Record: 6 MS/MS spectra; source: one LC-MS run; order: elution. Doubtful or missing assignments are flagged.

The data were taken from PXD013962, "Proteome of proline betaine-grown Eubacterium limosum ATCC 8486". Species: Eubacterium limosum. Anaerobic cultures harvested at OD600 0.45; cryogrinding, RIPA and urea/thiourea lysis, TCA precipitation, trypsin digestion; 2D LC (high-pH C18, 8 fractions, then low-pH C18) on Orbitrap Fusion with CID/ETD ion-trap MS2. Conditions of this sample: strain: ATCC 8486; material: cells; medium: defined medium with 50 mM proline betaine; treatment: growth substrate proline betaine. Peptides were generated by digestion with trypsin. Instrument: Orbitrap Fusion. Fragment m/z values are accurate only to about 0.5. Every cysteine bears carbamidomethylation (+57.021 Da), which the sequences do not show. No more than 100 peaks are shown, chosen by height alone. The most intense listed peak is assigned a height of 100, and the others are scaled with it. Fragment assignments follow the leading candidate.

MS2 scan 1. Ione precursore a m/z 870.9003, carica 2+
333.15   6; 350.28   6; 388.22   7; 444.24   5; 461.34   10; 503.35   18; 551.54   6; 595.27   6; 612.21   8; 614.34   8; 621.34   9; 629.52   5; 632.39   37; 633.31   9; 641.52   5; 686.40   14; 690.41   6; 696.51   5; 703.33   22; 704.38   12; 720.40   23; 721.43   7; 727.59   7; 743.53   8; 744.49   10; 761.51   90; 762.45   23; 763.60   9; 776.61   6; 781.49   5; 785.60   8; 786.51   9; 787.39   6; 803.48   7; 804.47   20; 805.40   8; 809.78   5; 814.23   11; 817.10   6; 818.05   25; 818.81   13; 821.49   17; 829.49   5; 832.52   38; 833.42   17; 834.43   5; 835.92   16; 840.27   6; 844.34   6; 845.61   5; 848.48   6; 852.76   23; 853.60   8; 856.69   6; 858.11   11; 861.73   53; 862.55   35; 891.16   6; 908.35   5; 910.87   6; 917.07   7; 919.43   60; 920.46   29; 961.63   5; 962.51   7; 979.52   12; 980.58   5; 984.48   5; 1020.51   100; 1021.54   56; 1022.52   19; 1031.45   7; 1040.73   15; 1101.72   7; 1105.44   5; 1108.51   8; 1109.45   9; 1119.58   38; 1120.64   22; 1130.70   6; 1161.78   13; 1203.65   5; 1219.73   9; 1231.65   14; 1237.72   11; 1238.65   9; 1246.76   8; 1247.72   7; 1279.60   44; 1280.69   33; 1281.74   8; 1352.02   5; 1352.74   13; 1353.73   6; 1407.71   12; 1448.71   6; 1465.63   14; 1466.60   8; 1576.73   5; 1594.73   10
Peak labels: 388.22: y3; 503.35: y4; 632.39: y5; 832.52: y7; 919.43: y8; 1020.51: y9; 1119.58: y10; 1279.60: y11; 1407.71: y12; 333.15: b3; 461.34: b4; 621.34: b5; 720.40: b6; 821.49: b7; 908.35: b8; 979.52: b9; 1108.51: b10; 1237.72: b11; 1352.74: b12; 1465.63: b13; 614.34: y5-18; 744.49: y6-17; 444.24: b4-17; 703.33: b6-17; 803.48: b7-18; 804.47: b7-17; 961.63: b9-18; 962.51: b9-17; 1448.71: b13-17; 1576.73: b14-17; 761.51: y6 or y13(2+); 861.73: p-18(2+); 633.31: y5 M+1; 704.38: b6-17 M+1; 721.43: b6 M+1; 805.40: b7-17 M+1; 833.42: y7 M+1; 920.46: y8 M+1; 980.58: b9 M+1; 1021.54: y9 M+1; 1120.64: y10 M+1; 1238.65: b11 M+1; 1280.69: y11 M+1; 1353.73: b12 M+1; 1466.60: b13 M+1
Match: FANQCVTSAEEDLQK at M+1 (prob. 99%)
Modifications: only the fixed ones
Bonds covered: 11 of 14

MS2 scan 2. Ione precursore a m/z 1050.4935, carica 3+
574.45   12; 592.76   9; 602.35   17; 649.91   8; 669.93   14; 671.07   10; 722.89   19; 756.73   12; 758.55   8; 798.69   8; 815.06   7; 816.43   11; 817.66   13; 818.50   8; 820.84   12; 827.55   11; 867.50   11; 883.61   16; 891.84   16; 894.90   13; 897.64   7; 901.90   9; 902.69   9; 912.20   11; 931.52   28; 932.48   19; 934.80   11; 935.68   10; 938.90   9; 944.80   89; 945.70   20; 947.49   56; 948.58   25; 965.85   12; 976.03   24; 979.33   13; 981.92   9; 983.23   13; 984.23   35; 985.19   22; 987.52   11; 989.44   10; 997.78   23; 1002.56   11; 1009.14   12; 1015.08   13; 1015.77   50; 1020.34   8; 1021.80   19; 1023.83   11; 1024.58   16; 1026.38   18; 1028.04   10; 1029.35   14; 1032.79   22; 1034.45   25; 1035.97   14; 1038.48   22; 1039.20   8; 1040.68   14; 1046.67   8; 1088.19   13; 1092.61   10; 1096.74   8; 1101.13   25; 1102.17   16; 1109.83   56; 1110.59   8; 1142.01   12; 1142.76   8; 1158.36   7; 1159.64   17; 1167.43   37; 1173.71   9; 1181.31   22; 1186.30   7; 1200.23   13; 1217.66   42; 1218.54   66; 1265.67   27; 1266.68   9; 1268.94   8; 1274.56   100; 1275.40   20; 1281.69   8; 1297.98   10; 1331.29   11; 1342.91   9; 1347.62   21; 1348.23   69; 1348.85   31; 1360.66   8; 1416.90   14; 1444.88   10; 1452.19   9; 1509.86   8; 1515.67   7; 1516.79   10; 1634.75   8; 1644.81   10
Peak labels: 574.45: y6; 947.49: y9; 1046.67: y10; 1444.88: y13; 1515.67: y14; 758.55: y14(2+); 1644.81: y15; 891.84: y16(2+); 1109.83: y20(2+); 1217.66: y22(2+); 1274.56: y23(2+); 1347.62: y24(2+); 944.80: y25(3+); 602.35: b5; 931.52: b8; 817.66: b14(2+); 816.43: y8 or b7; 1167.43: y21(2+) or b20(2+); 932.48: b8 M+1; 948.58: y9 M+1
Match: STEHFLTDIHGEHEAFNHVMQNASGAIR at M+1 (prob. 98%)
Modifications: none
Bonds covered: 12 of 27
From protein: Fructose-1,6-bisphosphatase class 3 (fbp, A0AAC9W1U4)

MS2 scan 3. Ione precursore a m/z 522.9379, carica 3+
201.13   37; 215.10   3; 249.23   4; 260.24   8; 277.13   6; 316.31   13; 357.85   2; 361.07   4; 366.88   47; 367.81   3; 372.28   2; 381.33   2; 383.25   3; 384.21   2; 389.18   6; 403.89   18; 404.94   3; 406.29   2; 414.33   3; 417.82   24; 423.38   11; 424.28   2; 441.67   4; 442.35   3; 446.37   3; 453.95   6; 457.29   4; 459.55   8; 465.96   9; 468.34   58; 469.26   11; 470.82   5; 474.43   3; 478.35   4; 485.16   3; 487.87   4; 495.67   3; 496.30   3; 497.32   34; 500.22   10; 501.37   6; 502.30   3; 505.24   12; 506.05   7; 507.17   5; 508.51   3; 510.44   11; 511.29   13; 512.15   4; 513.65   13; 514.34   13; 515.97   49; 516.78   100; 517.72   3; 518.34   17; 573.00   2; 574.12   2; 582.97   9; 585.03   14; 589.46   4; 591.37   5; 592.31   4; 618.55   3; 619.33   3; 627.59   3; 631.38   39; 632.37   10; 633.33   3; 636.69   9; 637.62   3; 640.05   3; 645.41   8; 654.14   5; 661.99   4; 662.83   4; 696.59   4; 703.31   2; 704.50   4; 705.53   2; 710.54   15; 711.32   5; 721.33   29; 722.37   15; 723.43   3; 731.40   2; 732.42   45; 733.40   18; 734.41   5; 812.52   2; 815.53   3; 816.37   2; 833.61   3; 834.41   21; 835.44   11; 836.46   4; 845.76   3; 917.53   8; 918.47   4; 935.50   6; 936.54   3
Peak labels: 260.24: y2; 518.34: y4; 631.38: y5; 316.31: y5(2+); 732.42: y6; 366.88: y6(2+); 423.38: y7(2+); 645.41: y11(2+); 277.13: b2; 406.29: b3; 721.33: b6; 834.41: b7; 417.82: b7(2+); 935.50: b8; 468.34: b8(2+); 710.54: b12(2+); 500.22: y4-18; 515.97: b9-18(2+); 516.78: p-18(3+); 632.37: y5 M+1; 722.37: b6 M+1; 733.40: y6 M+1; 835.44: b7 M+1; 936.54: b8 M+1
Match: YLEGEEITIEEIK at M+1 (prob. 99%)
Modifications: none
Bonds covered: 8 of 12
From protein: Elongation factor G (fusA, A0AAC9QT44)

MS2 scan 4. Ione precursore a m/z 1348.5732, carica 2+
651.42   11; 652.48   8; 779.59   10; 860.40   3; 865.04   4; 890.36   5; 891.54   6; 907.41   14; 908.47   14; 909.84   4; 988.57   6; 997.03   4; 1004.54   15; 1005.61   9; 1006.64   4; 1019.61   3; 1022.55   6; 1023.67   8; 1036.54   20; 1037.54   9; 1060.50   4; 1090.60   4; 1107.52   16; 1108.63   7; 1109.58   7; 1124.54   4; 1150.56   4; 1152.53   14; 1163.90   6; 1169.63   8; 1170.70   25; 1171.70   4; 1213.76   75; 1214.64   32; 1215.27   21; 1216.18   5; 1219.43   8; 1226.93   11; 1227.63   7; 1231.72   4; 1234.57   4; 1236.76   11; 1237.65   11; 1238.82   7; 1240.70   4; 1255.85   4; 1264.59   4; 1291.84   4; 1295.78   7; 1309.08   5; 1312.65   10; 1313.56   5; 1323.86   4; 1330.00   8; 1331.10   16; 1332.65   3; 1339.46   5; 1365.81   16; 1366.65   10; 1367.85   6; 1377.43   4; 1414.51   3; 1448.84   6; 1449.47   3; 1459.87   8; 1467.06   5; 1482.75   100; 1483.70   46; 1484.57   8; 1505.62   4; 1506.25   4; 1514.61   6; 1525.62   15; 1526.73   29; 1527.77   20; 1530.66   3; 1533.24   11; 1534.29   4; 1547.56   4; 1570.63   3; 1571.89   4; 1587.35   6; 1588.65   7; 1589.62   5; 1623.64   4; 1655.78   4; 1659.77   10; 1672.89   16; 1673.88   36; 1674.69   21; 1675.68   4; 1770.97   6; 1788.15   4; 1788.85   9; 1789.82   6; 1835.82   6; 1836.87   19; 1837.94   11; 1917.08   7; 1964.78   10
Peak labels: 651.42: y5; 779.59: y6; 907.41: y7; 1036.54: y8; 1107.52: y9; 1236.76: y10; 1365.81: y11; 1525.62: y12; 1672.89: y13; 1835.82: y14; 1964.78: y15; 860.40: b7; 1023.67: b8; 1459.87: b11; 1588.65: b12; 1659.77: b13; 1788.85: b14; 1019.61: y8-17; 1090.60: y9-17; 1655.78: y13-17; 1152.53: b9-18; 1312.65: b10-18; 1570.63: b12-18; 1170.70: b9 or y18(2+); 1037.54: y8 M+1; 1108.63: y9 M+1; 1366.65: y11 M+1; 1589.62: b12 M+1; 1789.82: b14 M+1
Match: ELLSCQQ[+0.9840]YFCEEAEQQFEEAR at M+1 (prob. 70%) or ELLSCQ[+0.9840]QYFCEEAEQQFEEAR at M+1 (prob. 20%)
From protein: Polyphosphate kinase (ppk, A0ABT5UNV0)

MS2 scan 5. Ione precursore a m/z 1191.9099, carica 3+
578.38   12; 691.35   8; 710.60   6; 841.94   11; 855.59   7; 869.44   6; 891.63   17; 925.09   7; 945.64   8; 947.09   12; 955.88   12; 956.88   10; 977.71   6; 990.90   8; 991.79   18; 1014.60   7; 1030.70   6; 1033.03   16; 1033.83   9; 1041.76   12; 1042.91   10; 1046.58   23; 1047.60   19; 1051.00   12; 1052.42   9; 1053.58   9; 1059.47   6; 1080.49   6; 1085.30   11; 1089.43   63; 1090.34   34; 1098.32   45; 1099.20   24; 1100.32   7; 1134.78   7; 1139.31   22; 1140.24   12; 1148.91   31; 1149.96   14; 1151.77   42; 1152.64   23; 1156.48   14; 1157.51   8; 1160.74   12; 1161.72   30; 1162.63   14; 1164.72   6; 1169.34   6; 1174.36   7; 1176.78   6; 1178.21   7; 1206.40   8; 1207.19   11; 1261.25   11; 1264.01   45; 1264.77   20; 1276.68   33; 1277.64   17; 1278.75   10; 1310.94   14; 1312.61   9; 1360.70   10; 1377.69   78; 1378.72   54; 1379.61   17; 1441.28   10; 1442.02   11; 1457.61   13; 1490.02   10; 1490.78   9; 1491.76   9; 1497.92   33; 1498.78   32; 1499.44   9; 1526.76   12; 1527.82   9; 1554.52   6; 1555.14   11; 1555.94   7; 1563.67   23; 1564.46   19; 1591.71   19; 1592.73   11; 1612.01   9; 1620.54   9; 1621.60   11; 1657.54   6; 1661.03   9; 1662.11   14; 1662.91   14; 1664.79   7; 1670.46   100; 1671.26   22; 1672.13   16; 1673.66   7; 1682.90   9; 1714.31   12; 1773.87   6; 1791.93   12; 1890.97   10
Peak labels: 578.38: y5; 691.35: y6; 1046.58: y9; 1161.72: y10; 1276.68: y11; 1377.69: y12; 1490.78: y13; 1591.71: y14; 1791.93: y16; 1890.97: y17; 1059.47: y20(2+); 1526.76: b14; 1682.90: b16; 841.94: b16(2+); 891.63: b17(2+); 991.79: b19(2+); 1098.32: b21(2+); 1148.91: b22(2+); 1264.01: b24(2+); 1312.61: b25(2+); 1442.02: b27(2+); 1497.92: b28(2+); 1563.67: b29(2+); 1670.46: b31(2+); 1360.70: y12-17; 1773.87: y16-18; 1664.79: b16-18; 947.09: b18-18(2+); 1033.03: b20-18(2+); 1612.01: b30-18(2+); 1047.60: y9 M+1; 1277.64: y11 M+1; 1378.72: y12 M+1; 1491.76: y13 M+1; 1527.82: b14 M+1; 1592.73: y14 M+1
Match: VHMVDCPIVEGAFAGVVQ[+0.9840]ATITDDPEEIMNVSK at M+1 (prob. 60%) or VHMVDCPIVEGAFAGVVQATITDDPEEIMNVSK at M+2 (prob. 25%)
Either deamidation, or the instrument picked a heavier isotope.
From protein: phosphoenolpyruvate--glycerone phosphotransferase (dhaM, A0AAC9QRG1)

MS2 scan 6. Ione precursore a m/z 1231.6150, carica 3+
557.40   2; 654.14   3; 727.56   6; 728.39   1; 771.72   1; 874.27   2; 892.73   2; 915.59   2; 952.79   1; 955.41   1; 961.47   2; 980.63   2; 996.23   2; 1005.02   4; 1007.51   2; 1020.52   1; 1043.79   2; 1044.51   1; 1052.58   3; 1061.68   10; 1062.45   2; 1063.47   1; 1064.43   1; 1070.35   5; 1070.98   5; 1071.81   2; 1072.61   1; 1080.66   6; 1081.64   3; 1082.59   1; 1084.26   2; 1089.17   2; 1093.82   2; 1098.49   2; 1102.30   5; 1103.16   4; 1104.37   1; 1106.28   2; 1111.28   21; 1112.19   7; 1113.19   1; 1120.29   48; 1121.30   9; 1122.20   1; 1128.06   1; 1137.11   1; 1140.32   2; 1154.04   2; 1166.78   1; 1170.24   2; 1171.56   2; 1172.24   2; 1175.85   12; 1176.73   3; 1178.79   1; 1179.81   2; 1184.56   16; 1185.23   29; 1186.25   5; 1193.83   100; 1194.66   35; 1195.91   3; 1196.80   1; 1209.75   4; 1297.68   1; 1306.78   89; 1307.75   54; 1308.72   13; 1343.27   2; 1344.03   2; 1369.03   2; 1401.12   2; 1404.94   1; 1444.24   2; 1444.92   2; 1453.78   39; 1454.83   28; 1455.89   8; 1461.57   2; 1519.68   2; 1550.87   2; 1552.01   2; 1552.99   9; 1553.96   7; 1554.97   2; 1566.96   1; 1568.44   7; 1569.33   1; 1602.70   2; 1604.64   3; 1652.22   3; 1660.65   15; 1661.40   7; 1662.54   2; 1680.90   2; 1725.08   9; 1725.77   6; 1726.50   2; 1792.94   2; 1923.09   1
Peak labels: 1080.66: y10; 1209.75: y11; 1306.78: y12; 654.14: y12(2+); 1453.78: y13; 1552.99: y14; 1444.24: y26(2+); 1007.51: b10; 961.47: b18(2+); 1005.02: b19(2+); 1193.83: b22(2+); 1568.44: b29(2+); 1660.65: b31(2+); 1725.08: b32(2+); 996.23: b19-18(2+); 1061.68: b20-18(2+); 1184.56: b22-18(2+); 1111.28: b21-18(2+) or y20-18(2+); 1120.29: y20(2+) or b21(2+); 1081.64: y10 M+1; 1307.75: y12 M+1; 1454.83: y13 M+1; 1553.96: y14 M+1
Match: DTTTGDTLSDPDHPIILESMVFPEPVIDVAIEPK at M+1 (prob. 99%)
Modifications: none
Bonds covered: 12 of 33